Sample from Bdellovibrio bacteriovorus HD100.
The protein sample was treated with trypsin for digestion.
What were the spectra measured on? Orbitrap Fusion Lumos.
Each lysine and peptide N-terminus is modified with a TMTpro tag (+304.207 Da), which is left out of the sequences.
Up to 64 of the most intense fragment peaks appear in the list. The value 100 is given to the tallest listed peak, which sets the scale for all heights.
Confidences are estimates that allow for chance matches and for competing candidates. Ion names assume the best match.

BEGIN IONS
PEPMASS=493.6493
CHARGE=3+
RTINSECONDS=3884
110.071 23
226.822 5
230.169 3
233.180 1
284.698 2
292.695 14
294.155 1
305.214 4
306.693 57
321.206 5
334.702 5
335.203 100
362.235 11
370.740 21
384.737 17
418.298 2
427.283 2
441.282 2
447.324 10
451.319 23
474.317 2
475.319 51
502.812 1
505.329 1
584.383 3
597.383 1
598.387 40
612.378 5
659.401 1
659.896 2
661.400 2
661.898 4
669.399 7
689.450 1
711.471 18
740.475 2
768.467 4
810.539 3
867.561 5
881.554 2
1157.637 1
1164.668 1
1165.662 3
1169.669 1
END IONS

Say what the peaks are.
335.203  b4^2+
306.693  b3^2+
475.319  b2
598.387  y2
451.319  y1
110.071  H immonium
711.471  y3
384.737  b5^2+
362.235  b1
447.324  a2
669.399  b4
867.561  y5
612.378  b3
305.214  intact tag
768.467  b5
810.539  y4
584.383  a3
740.475  a5
441.282  b6^2+
881.554  b6
294.155  int HGV
502.812  y6^2+

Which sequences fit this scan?
1. GLHGVIFK (0.99)

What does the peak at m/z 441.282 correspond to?
m/z: 441.282 | Ion: b6^2+ | Description: the first 6 residues (GLHGVI), charge 2+

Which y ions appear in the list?
y1, y2, y3, y4, y5 and y6.

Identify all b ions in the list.
b1, b2, b3, b4, b5 and b6.

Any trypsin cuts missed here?
None present.